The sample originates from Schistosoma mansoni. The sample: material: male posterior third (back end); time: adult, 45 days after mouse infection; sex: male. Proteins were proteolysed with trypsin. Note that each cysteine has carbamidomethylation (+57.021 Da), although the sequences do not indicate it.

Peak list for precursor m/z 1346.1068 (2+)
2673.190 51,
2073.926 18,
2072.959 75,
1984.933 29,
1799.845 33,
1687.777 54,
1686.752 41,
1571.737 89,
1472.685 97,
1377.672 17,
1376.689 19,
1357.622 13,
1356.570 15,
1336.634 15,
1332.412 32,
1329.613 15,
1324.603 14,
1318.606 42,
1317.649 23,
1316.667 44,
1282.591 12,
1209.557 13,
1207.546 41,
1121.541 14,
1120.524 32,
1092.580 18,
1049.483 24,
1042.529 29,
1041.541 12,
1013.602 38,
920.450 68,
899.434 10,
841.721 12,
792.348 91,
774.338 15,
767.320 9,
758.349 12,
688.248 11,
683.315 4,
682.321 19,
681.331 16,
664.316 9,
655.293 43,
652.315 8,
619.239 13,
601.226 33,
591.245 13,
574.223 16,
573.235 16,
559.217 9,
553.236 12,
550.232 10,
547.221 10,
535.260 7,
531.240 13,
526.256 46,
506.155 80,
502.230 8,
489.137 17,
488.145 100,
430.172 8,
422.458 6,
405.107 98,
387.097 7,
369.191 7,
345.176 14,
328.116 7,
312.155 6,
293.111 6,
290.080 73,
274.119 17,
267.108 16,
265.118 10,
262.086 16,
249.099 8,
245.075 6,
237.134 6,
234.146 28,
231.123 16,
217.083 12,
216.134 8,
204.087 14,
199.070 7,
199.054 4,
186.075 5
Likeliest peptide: CEDTISWLDVHQSAEKHEYESK (confident, 99%)
Chemical formula: C115H171N31O42S
Monoisotopic mass: 2690.1919 Da
Share of listed intensity explained: 64%
Bonds covered: 17 of 21
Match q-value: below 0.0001
Residues the ladder does not order: C1-E2, S6-W7, Y19-E20, S21-K22
Identified fragments:
488.145  b4-H2O
405.107  b3
1472.685  y12
792.348  y6
1571.737  y13
506.155  b4
2072.959  y17
290.080  b2
920.450  y7
526.256  y4
655.293  y5
1318.606  y11-NH3
1686.752  y14
1207.546  y10
601.226  b5-H2O
1799.845  y15
1120.524  y9
234.146  y2
1049.483  y8
274.119  internal SW
262.086  a2
267.108  internal HE
1356.570  b11
774.338  y6-H2O
345.176  y3-H2O
591.245  a5
619.239  b5
217.083  internal DT
688.248  b6-H2O
265.118  internal EY-CO
559.217  internal HEYE
249.099  internal HE-H2O
430.172  internal HEY
216.134  y2-H2O
502.230  internal SWLD
387.097  b3-H2O
199.070  internal DT-H2O
237.134  internal VH
245.075  internal ED
293.111  internal EY